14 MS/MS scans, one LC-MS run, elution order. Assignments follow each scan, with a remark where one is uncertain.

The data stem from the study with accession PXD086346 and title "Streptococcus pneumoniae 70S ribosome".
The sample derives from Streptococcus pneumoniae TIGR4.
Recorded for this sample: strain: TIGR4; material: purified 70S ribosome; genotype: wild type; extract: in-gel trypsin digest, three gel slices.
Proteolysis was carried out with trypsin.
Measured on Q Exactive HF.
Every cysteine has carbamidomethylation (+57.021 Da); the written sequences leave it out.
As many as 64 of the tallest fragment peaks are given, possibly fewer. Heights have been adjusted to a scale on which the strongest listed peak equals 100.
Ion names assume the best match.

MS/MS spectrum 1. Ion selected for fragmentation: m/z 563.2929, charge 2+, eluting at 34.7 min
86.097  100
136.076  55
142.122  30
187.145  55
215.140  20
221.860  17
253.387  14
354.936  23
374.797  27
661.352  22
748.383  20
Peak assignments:
y6 661.352
y7 748.383
b2 215.140
a2 187.145
L/I immonium 86.097
Y immonium 136.076
Likeliest peptide: ITYSATLNDK, 90%
Error: -0.1 ppm | Protein match: Cell wall surface anchor family protein (SP_0463, A0A0H2UNM7) | Residues: 300-309

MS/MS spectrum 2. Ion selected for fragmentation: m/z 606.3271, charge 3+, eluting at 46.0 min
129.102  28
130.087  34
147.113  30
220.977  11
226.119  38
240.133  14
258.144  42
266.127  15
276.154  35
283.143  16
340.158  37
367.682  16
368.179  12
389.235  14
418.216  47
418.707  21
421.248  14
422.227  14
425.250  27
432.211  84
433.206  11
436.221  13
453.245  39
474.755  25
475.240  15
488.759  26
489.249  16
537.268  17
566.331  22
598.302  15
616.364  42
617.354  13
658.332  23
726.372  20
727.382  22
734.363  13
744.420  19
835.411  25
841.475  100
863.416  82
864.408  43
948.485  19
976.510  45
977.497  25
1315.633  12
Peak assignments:
y1 147.113
y2 276.154
y3 389.235
y6 616.364
y7 744.420
y8 841.475
y8++ 421.248
b2 266.127
b3 422.227
b6 734.363
b6++ 367.682
b7 863.416
b7++ 432.211
b8 976.510
b8++ 488.759
b9++ 537.268
b12 1315.633
b12++ 658.332
y1-H2O 129.102
y1-NH3 130.087
y2-H2O 258.144
a7 835.411
PQ internal 226.119
PQGG internal 340.158
PQGGI internal 453.245
PQGGII internal 566.331
Likeliest peptide: HQRPTNELPQGGIIEK, 99%
Error: +0.2 ppm | Protein match: Large ribosomal subunit protein uL24 (rplX, P60629) | Residues: 44-59

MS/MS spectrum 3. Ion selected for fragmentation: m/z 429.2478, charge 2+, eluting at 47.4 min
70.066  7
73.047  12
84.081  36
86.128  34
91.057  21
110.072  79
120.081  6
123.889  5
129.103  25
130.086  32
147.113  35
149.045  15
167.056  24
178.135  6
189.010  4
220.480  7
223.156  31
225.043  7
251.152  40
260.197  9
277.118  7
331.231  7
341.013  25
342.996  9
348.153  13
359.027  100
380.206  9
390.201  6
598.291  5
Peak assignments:
y1 147.113
y2 260.197
y3 331.231
b2 251.152
b5 598.291
y1-H2O 129.103
y1-NH3 130.086
b3-H2O 380.206
a2 223.156
FE internal 277.118
FEA internal 348.153
LFE internal 390.201
K-NH3 immonium 84.081
H immonium 110.072
F immonium 120.081
Likeliest peptide: HLFEALK, 95%
Error: +0.4 ppm | Protein match: Cell division protein FtsX (ftsX, Q8DQH3) | Residues: 8-14

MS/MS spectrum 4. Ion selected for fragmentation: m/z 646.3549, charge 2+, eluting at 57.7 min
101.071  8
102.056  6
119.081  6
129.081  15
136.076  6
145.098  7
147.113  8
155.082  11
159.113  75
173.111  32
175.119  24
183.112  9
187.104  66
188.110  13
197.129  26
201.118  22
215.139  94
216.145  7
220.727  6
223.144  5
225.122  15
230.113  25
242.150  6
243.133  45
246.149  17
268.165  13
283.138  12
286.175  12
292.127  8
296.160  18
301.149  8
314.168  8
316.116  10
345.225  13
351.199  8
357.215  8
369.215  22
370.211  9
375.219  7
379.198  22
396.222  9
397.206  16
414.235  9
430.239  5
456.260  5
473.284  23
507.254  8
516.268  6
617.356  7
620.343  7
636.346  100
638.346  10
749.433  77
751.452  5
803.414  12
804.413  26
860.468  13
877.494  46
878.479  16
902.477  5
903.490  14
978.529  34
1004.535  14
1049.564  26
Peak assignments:
y1 175.119
y3 345.225
y4 473.284
y5 636.346
y6 749.433
y6++ 375.219
y7 877.494
y8 978.529
y9 1049.564
b2 243.133
b3 314.168
y4-NH3 456.260
y7-NH3 860.468
b2-H2O 225.122
b3-H2O 296.160
b4-H2O 397.206
b6-H2O 638.346
a1 102.056
a2 215.139
a3 286.175
TQ internal 230.113
QI internal 242.150
ATQ-H2O internal 283.138
YQ internal 292.127
ATQ internal 301.149
LATQ internal 414.235
Q immonium 101.071
Y immonium 136.076
Likeliest peptide: ELATQIYQVAR, 99%
Error: +1.6 ppm | Protein match: DEAD-box ATP-dependent RNA helicase CshB (cshB, A0A0H2UPE7) | Residues: 80-90

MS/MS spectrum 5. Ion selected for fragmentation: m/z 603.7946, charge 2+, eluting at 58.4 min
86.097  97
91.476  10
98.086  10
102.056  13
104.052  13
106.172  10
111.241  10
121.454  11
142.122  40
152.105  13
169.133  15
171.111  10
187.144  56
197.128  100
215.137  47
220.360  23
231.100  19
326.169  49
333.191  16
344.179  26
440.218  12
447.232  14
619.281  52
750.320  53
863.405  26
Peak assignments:
y2 333.191
y3 447.232
y5 619.281
y6 750.320
y7 863.405
b2 215.137
b3 344.179
b2-H2O 197.128
b3-H2O 326.169
a2 187.144
L/I immonium 86.097
E immonium 102.056
M immonium 104.052
Likeliest peptide: LTEIMGDNWK, 99%
Error: -0.3 ppm | Protein match: Cell division protein FtsX (ftsX, Q8DQH3) | Residues: 115-124

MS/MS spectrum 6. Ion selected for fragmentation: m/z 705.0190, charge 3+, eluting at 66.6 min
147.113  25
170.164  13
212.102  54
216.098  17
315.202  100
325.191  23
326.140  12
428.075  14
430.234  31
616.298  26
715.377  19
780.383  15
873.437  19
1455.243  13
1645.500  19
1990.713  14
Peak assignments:
y1 147.113
y3 315.202
y4 430.234
y5 616.298
y6 715.377
y8 873.437
y14++ 780.383
b2 216.098
b3-H2O 326.140
PN internal 212.102
Likeliest peptide: NTQPLPNISQM[Oxidation]SAVWDPAK, 90%
Error: +2.0 ppm | Protein match: Maltooligosaccharide ABC transporter solute-binding lipoprotein (malX, P59213) | Residues: 371-389

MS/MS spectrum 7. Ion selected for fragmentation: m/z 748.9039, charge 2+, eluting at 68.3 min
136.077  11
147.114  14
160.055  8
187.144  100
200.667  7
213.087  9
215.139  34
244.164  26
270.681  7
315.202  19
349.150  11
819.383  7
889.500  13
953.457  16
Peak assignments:
y1 147.114
y2 244.164
y3 315.202
y8 889.500
b2 215.139
a2 187.144
GYQ internal 349.150
Y immonium 136.077
Likeliest peptide: TLETYGYQLIAPK, 90%
Error: +0.7 ppm | Protein match: Phosphopantothenoylcysteine decarboxylase (SP_1231, A0A0H2UQD2) | Residues: 138-150

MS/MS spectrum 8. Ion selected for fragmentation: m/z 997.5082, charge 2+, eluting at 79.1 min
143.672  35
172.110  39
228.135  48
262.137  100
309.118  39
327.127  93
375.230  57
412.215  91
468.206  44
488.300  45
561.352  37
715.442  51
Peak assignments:
y2 262.137
y3 375.230
y4 488.300
y6 715.442
b4-NH3 327.127
a2 172.110
IN internal 228.135
Likeliest peptide: QASGIQDSDYTINLLLDK, 60% / anything else, 40%

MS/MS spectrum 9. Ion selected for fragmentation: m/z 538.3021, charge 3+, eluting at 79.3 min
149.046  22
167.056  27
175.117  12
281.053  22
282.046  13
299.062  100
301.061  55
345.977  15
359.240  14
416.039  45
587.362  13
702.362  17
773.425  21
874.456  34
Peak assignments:
y1 175.117
y3 359.240
y5 587.362
y7 773.425
y8 874.456
Likeliest peptide: VAAGDLLVTADLDAIR, 90%
Error: +0.8 ppm | Protein match: PTS system glucose-specific EIICBA component (exp5, P35595) | Residues: 671-686

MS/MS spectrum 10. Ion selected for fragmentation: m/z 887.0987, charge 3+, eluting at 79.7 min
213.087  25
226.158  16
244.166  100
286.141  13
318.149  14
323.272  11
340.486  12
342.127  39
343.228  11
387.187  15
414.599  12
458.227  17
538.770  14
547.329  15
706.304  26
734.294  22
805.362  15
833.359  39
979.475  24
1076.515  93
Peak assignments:
y2 244.166
y3 343.228
y5 547.329
y9 979.475
y10 1076.515
y10++ 538.770
y2-H2O 226.158
b3-H2O 318.149
PD internal 213.087
GID internal 286.141
PDE internal 342.127
TGID internal 387.187
Likeliest peptide: STFGEYGLGTATGIDLPDESTGFVPK, 60% / anything else, 40%

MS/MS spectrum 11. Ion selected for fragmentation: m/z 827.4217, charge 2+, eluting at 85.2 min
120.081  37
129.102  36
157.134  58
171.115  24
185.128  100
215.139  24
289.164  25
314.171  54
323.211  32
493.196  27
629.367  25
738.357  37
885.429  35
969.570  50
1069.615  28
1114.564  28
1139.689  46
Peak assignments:
y6 738.357
y7 885.429
b2 185.128
b3 314.171
y1-H2O 129.102
a2 157.134
FTDE internal 493.196
F immonium 120.081
Likeliest peptide: LAELNDLFTDEFVK, 90%
Error: -0.5 ppm | Protein match: Sugar ABC transporter, sugar-binding protein (SP_1683, A0A0H2URD1) | Residues: 123-136

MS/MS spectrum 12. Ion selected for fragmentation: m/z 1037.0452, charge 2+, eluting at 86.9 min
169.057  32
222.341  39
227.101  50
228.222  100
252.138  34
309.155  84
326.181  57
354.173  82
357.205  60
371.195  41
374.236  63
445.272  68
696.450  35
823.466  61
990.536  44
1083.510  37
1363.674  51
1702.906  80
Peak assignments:
y3 374.236
y4 445.272
y9 990.536
y15 1702.906
b8 823.466
b4-NH3 354.173
Likeliest peptide: KGANPELIEMFNNGLANLK, 90%
Error: +1.6 ppm | Protein match: Amino acid ABC transporter, amino acid-binding protein/permease protein (SP_1241, A0A0H2UQ91) | Residues: 455-473

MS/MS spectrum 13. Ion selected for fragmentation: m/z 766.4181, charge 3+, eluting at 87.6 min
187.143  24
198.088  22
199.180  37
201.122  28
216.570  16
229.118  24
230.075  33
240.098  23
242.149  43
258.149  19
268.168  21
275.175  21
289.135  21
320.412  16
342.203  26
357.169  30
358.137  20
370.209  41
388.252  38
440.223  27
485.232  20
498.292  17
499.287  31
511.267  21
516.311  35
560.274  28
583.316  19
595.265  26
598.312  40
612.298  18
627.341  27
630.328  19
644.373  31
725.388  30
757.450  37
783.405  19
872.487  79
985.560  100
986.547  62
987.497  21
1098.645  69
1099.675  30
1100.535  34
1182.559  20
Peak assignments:
y2 275.175
y3 388.252
y4 516.311
y5 644.373
y6 757.450
y7 872.487
y8 985.560
y9 1098.645
b11 1100.535
y2-NH3 258.149
y4-NH3 499.287
y5-NH3 627.341
b2-H2O 198.088
b4-H2O 440.223
b6-H2O 612.298
b7-H2O 725.388
b12-NH3 1182.559
SL internal 201.122
ID internal 229.118
DN internal 230.075
IQ internal 242.149
IID internal 342.203
IQQ internal 370.209
DIQQ internal 485.232
Likeliest peptide: QSLEATLGADNVIIDIQQLQK, 90%
Error: +2.2 ppm | Protein match: Oligopeptide-binding protein AliA (aliA, P35592) | Residues: 457-477

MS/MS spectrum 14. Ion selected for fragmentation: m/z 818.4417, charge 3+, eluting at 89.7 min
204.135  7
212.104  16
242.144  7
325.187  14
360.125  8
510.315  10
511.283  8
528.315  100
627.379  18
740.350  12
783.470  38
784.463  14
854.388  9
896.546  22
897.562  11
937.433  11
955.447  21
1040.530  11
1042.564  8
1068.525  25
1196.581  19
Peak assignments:
y2 204.135
y5 528.315
y6 627.379
y8 783.470
y9 896.546
b6 740.350
b7 854.388
b8 955.447
b9 1068.525
b10 1196.581
y5-NH3 511.283
b8-H2O 937.433
a9 1040.530
PN internal 212.104
PNL internal 325.187
Likeliest peptide: RPEDIENTLQM[Oxidation]TLLGVVPNLGK, 90%
Error: +1.5 ppm | Protein match: Capsular polysaccharide biosynthesis protein CpsC (cpsC, Q97SJ6) | Residues: 207-228